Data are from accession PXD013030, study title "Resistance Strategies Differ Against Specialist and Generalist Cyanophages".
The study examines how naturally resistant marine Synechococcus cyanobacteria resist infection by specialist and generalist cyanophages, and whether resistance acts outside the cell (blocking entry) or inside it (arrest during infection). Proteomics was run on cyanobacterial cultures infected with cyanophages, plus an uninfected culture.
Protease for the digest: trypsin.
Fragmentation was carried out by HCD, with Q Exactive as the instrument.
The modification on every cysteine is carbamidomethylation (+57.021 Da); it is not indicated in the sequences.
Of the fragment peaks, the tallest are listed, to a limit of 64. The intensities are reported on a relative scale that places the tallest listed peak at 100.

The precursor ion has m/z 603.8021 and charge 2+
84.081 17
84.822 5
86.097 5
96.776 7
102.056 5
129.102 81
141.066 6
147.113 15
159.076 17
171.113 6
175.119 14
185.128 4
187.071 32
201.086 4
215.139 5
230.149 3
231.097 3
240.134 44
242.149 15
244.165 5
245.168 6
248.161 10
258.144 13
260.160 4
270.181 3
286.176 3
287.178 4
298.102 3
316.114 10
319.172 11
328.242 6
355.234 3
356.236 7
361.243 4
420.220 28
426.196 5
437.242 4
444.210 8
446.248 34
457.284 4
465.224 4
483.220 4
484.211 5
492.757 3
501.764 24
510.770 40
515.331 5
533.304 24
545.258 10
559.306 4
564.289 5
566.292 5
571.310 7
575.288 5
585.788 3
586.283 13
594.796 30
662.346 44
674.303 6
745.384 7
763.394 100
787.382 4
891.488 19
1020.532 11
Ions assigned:
| m/z | ion |
|---|---|
| 175.119 | y1+ |
| 319.172 | y3+ |
| 420.220 | y4+ |
| 533.304 | y5+ |
| 662.346 | y6+ |
| 763.394 | y7+ |
| 891.488 | y8+ |
| 446.248 | y8++ |
| 1020.532 | y9+ |
| 510.770 | y9++ |
| 575.288 | y10++ |
| 187.071 | b2+ |
| 316.114 | b3+ |
| 444.210 | b4+ |
| 545.258 | b5+ |
| 674.303 | b6+ |
| 787.382 | b7+ |
| 745.384 | y7-H2O+ |
| 437.242 | y8-H2O++ |
| 501.764 | y9-H2O++ |
| 298.102 | b3-H2O+ |
| 426.196 | b4-H2O+ |
| 159.076 | a2+ |
| 594.796 | parent-H2O++ |
| 215.139 | int(IT) |
| 230.149 | int(KT) |
| 231.097 | int(TE) |
| 240.134 | int(EK-H2O) |
| 258.144 | int(EK) |
| 84.081 | imm K-NH3 |
| 86.097 | imm L/I |
| 102.056 | imm E |
Best candidate: GEEKTEITGSR
Probability: 99%
Theoretical neutral mass: 1205.5888 Da | Bonds covered: 9 of 10 | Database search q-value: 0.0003 | Residues whose order the peaks leave open: G9-S10